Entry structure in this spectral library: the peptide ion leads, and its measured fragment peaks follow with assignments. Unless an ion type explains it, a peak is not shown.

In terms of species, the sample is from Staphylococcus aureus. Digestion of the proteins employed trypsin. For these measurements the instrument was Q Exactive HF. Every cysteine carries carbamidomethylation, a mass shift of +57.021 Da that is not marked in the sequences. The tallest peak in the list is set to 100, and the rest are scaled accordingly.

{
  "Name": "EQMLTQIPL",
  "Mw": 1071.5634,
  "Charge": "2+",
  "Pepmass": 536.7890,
  "peaks": [[84.045, 8, "imm(E-H2O)"], [86.097, 23, "imm(L/I)"], [101.071, 6, "imm(Q)"], [102.055, 2, "a1"], [104.053, 8, "imm(M)"], [197.129, 4, "internal-LT-H2O"], [211.144, 2, "y2-H2O"], [214.155, 2, "internal-QI-CO"], [215.139, 3, "internal-LT"], [217.137, 4, "internal-ML-CO"], [229.155, 100, "y2"], [230.114, 9, "a2"], [240.098, 13, "b2-H2O"], [241.082, 2, "b2-NH3"], [242.149, 2, "internal-QI"], [245.132, 4, "internal-ML"], [258.109, 15, "b2"], [260.106, 2, "internal-QM"], [325.187, 3, "internal-LTQ-H2O"], [328.169, 5, "internal-MLT-H2O"], [343.198, 4, "internal-LTQ"], [346.180, 2, "internal-MLT"], [371.139, 14, "b3-H2O"], [373.191, 1, "internal-QML"], [389.149, 8, "b3"], [474.239, 2, "a4"], [484.222, 2, "b4-H2O"], [502.233, 2, "b4"], [585.270, 5, "b5-H2O"], [713.330, 1, "b6-H2O"]]
}
Posterior probability: 95%

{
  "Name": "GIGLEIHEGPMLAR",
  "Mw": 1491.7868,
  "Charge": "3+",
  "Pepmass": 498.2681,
  "peaks": [[104.053, 3, "imm(M)"], [110.072, 39, "imm(H)"], [143.118, 100, "a2"], [157.134, 4, "internal-LA-CO"], [158.093, 3, "y1-NH3"], [171.113, 35, "b2"], [175.119, 12, "y1"], [185.129, 5, "internal-LA"], [228.134, 6, "b3"], [239.114, 4, "internal-HE-CO"], [246.156, 3, "y2"], [249.099, 4, "internal-HE-H2O"], [251.151, 6, "internal-IH"], [267.109, 9, "internal-HE"], [286.122, 3, "internal-GPM"], [300.156, 11, "internal-GLE"], [380.193, 5, "internal-EIH"], [455.732, 12, "y8²⁺"], [587.334, 6, "y5"], [644.355, 37, "y6"], [755.388, 4, "y7-H2O"], [773.398, 31, "y7"], [910.457, 21, "y8"], [1023.542, 4, "y9"]]
}
Posterior probability: 99%

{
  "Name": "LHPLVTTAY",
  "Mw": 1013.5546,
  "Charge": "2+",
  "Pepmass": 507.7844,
  "peaks": [[72.081, 24, "imm(V)"], [74.061, 17, "imm(T)"], [86.097, 34, "imm(L/I)"], [110.072, 27, "imm(H)"], [136.076, 83, "imm(Y)"], [145.097, 8, "internal-TA-CO"], [173.092, 7, "internal-TA"], [182.081, 100, "y1"], [183.149, 18, "internal-PL-CO"], [201.124, 3, "internal-VT"], [211.144, 35, "internal-PL"], [223.156, 11, "a2"], [235.119, 3, "internal-HP"], [251.150, 57, "b2"], [253.118, 16, "y2"], [310.213, 21, "internal-PLV"], [330.193, 4, "b3-H2O"], [348.203, 6, "b3"], [411.260, 4, "internal-PLVT"], [433.292, 3, "a4"], [461.287, 19, "b4"], [512.305, 3, "internal-PLVTT"], [532.361, 2, "a5"], [560.356, 12, "b5"], [643.392, 5, "b6-H2O"], [744.441, 3, "b7-H2O"]]
}
Posterior probability: 99%

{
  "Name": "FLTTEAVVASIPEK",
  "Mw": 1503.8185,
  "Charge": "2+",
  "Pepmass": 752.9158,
  "peaks": [[120.081, 75, "imm(F)"], [129.102, 10, "y1-H2O"], [130.086, 10, "y1-NH3"], [147.113, 15, "y1"], [171.113, 5, "internal-AV"], [175.108, 5, "internal-TT-CO"], [185.092, 18, "internal-TT-H2O"], [197.129, 3, "internal-LT-H2O"], [199.108, 9, "internal-PE-CO"], [201.087, 4, "internal-EA"], [203.103, 7, "internal-TT"], [215.139, 5, "internal-LT"], [227.103, 19, "internal-PE"], [231.098, 6, "internal-TE"], [233.165, 58, "a2"], [258.145, 10, "y2-H2O"], [261.160, 26, "b2"], [270.181, 6, "internal-AVV"], [276.155, 9, "y2"], [298.176, 3, "internal-SIP"], [300.155, 5, "internal-EAV"], [302.134, 9, "internal-TEA"], [314.135, 8, "internal-TTE-H2O"], [332.144, 3, "internal-TTE"], [344.197, 6, "b3-H2O"], [355.198, 7, "y3-H2O"], [362.208, 5, "b3"], [373.208, 100, "y3"], [401.201, 5, "internal-TEAV"], [403.182, 8, "internal-TTEA"], [486.292, 8, "y4"], [573.327, 7, "y5"], [644.361, 13, "y6"], [743.430, 14, "y7"], [842.499, 7, "y8"], [913.536, 7, "y9"], [1042.578, 4, "y10"], [1244.676, 3, "y12"]]
}
Posterior probability: 99%